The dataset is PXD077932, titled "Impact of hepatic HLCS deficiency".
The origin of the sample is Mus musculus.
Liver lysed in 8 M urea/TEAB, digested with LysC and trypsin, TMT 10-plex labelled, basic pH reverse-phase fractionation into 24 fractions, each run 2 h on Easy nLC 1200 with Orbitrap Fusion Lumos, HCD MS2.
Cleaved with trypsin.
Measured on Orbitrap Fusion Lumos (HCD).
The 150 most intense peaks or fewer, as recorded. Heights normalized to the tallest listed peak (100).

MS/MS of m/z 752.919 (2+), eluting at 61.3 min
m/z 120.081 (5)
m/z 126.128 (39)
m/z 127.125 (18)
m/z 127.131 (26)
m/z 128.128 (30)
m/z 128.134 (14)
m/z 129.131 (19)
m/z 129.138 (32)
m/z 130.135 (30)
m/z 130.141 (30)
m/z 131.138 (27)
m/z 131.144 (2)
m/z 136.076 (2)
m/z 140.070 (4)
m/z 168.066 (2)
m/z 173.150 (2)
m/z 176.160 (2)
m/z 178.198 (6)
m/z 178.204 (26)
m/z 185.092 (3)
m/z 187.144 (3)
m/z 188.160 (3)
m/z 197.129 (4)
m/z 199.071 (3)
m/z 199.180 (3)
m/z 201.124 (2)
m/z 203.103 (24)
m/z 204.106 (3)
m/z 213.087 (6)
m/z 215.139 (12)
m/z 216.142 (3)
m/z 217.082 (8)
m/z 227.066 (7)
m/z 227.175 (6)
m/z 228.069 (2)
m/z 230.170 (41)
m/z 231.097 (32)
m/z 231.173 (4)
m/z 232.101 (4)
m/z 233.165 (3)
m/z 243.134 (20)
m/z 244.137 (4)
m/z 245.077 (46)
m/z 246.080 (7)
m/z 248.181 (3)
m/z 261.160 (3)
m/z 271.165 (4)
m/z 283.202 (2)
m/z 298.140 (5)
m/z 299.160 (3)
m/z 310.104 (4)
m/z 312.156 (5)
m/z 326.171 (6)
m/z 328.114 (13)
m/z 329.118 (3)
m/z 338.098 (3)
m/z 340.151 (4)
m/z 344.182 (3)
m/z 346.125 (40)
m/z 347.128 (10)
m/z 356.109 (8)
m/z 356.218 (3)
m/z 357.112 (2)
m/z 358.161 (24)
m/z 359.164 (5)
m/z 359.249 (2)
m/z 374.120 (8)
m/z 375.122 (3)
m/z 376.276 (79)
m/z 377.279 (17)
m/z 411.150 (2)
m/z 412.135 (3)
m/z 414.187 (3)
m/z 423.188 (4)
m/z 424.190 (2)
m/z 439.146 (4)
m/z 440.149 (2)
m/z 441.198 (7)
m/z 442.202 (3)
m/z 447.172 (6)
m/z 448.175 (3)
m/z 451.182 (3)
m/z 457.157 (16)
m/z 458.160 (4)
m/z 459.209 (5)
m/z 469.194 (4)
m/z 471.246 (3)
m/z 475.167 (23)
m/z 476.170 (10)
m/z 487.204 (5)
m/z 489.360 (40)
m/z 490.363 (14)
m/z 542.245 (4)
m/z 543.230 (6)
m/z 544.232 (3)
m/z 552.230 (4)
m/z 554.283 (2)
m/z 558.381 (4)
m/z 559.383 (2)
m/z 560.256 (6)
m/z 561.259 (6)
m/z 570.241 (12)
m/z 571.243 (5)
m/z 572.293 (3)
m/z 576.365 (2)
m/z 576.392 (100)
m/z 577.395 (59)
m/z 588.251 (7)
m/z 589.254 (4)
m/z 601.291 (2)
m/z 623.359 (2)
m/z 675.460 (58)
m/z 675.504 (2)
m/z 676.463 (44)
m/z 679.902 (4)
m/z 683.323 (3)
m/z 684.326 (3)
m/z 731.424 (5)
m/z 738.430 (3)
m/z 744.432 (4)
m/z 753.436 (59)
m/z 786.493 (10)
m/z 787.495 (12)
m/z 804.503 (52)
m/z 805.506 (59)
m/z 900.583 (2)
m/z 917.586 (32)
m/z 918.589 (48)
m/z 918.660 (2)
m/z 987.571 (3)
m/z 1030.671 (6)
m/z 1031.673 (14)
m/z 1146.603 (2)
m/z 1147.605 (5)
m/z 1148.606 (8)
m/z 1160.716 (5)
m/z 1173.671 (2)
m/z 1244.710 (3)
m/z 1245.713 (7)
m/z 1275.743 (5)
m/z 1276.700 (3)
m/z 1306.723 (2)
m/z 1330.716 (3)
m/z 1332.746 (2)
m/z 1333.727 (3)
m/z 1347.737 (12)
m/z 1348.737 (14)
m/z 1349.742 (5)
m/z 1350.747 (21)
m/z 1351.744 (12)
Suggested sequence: TEDELLEVSLK[+229.1629]
Confidence: firm
Mods: a TMT 6/10/11-plex tag on K11
Theoretical neutral mass: 1503.8235 Da
Backbone bonds with an ion: 9 of 10
Protein match: Liver carboxylesterase 1 (Ces1, Q8VCC2)
Location: 289-299
Species: Mus musculus
Order taken from the database: T1-E2
Peak assignments:
y1 376.276
y2 489.360
y3 576.392
y4 675.460
y5 804.503
y6 917.586
y7 1030.671
b2 231.097
b3 346.125
b4 475.167
b5 588.251
y1-NH3 359.249
y3-H2O 558.381
y5-H2O 786.493
b2-H2O 213.087
b3-H2O 328.114
b4-H2O 457.157
b5-H2O 570.241
b6-H2O 683.323
a2 203.103
a4 447.172
a5 560.256
LL-CO internal 199.180
SL internal 201.124
EL-CO internal 215.139
ED-CO internal 217.082
ED-H2O internal 227.066
LL internal 227.175
EL internal 243.134
ED internal 245.077
DEL-H2O internal 340.151
EDE-H2O internal 356.109
ELL internal 356.218
DEL internal 358.161
EDE internal 374.120
DELL internal 471.246
EDEL internal 487.204
tag ion 230.170
tag reporter 126.128
tag reporter 127.125
tag reporter 127.131
tag reporter 128.128
tag reporter 128.134
tag reporter 129.131
tag reporter 129.138
tag reporter 130.135
tag reporter 130.141
tag reporter 131.138
tag reporter 131.144
a2 iso1 204.106
EL-CO internal iso1 216.142
ED-H2O internal iso1 228.069
tag ion iso1 231.173
b2 iso1 232.101
EL internal iso1 244.137
ED internal iso1 246.080
b3-H2O iso1 329.118
b3 iso1 347.128
EDE-H2O internal iso1 357.112
DEL internal iso1 359.164
EDE internal iso1 375.122
y1 iso1 377.279
a4 iso1 448.175
b4-H2O iso1 458.160
b4 iso1 476.170
y2 iso1 490.363
y3-H2O iso1 559.383
b5-H2O iso1 571.243
y3 iso1 577.395
b5 iso1 589.254
y4 iso1 676.463
b6-H2O iso1 684.326